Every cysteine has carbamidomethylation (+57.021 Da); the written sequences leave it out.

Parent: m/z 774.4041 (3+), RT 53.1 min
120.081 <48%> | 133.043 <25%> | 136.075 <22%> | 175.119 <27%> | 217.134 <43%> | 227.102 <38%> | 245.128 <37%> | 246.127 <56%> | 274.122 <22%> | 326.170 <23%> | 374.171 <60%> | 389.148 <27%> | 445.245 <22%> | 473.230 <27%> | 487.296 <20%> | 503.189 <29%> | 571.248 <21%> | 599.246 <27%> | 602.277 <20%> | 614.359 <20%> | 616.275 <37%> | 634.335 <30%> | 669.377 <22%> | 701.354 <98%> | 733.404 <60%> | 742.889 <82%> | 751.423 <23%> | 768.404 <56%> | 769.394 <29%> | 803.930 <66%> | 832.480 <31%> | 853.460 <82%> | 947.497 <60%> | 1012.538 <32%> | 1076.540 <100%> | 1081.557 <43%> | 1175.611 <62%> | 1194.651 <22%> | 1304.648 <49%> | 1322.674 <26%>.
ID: CLDNIVAGGVQICGLHATVAPR (99%)
Molecular formula: C98H165N31O30S2 | Error: +5.4 ppm | Intensity explained: 40% | Bond coverage: 12 of 21 | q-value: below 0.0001 | Precursor neutral mass: 2320.190 Da
Peaks accounted for:
y1 +R	175.119
y6	614.359
y7 +H	751.423
y10 +CGL	1081.557
y11 +I	1194.651
y12 +Q	1322.674
y15++ +GGV	768.404
y16++ +A	803.930
y17++ +V	853.460
b2 +CL	274.122
b3 +D	389.148
b4 +N	503.189
b5 +I	616.275
y7-H2O	733.404
b5-NH3	599.246
a1	133.043
a2	246.127
Likely interfering peptide: FPEVEDVVM[Oxidation]VNVR (2+, m/z 774.89): b2 245.128, b3 374.171, y4 487.296, b5 602.277, y5 634.335, y8 947.497, y9 1076.540, y10 1175.611, y11 1304.648

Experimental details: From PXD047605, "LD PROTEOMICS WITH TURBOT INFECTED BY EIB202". Organism: Scophthalmus maximus. The protease used was trypsin. Spectra were acquired by HCD fragmentation; the instrument was Q Exactive HF.